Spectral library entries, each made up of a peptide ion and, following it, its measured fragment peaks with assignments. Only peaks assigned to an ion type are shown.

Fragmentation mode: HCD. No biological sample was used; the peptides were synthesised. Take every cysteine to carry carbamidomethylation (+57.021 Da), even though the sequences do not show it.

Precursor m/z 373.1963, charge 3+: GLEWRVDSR
262.15:1.00 y2,143.12:0.75 a2,409.72:0.16 y6^2,557.28:0.15 internal-WRVD,175.12:0.14 y1,159.09:0.12 W immonium,476.25:0.10 y4,615.32:0.09 y5-17
377.18:0.09 y3,112.09:0.08 R-17 immonium,245.12:0.08 y2-17,474.24:0.08 y7^2,158.09:0.08 y1-17,171.11:0.07 b2,472.23:0.06 b8^2,614.34:0.05 y5-18
465.73:0.04 y7-18^2 13C,465.23:0.04 y7-18^2,343.19:0.03 internal-WR,244.14:0.03 y2-18,316.68:0.03 y5^2,308.17:0.03 y5-17^2,371.20:0.03 b6^2,459.22:0.02 y4-17
157.11:0.02 y1-18,360.15:0.02 y3-17,486.23:0.02 b4
Match confidence: 0.99

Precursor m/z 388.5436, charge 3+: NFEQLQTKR
378.72:1.00 y6-17^2,442.75:0.91 y7-18^2,378.23:0.58 y6-18^2,234.12:0.49 a2,404.26:0.42 y3,532.32:0.40 y4,451.76:0.39 y7^2,120.08:0.37 F immonium
645.40:0.32 y5,323.21:0.31 y5^2,525.29:0.24 y8^2,175.12:0.21 y1,240.10:0.15 internal-EQ-18,245.09:0.12 b2-17,258.15:0.11 y4-17^2,303.21:0.11 y2
773.46:0.09 y6,257.66:0.09 y4-18^2,515.30:0.08 y4-17,249.12:0.08 internal-FE-28,370.21:0.08 internal-QLQ,258.11:0.08 internal-EQ,242.15:0.07 internal-QL,266.66:0.07 y4^2
262.12:0.07 b2,277.12:0.06 internal-FE,214.16:0.04 internal-QL-28,202.63:0.04 y3^2,350.53:0.04 y8^3,405.18:0.04 internal-FEQ
Match confidence: 0.99

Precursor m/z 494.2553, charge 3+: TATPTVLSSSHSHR
488.25:1.00 prec-18^3,604.31:0.73 y11^2,654.84:0.56 y12^2,436.89:0.27 y12^3,173.09:0.19 b2,403.21:0.12 y11^3,274.14:0.11 b3,145.10:0.10 a2
690.36:0.05 y13^2,555.79:0.04 y10^2,455.73:0.02 y8^2,645.84:0.02 y12-18^2,505.26:0.02 y9^2,595.31:0.01 y11-18^2,246.14:0.01 a3,797.37:0.01 y7
Match confidence: 0.99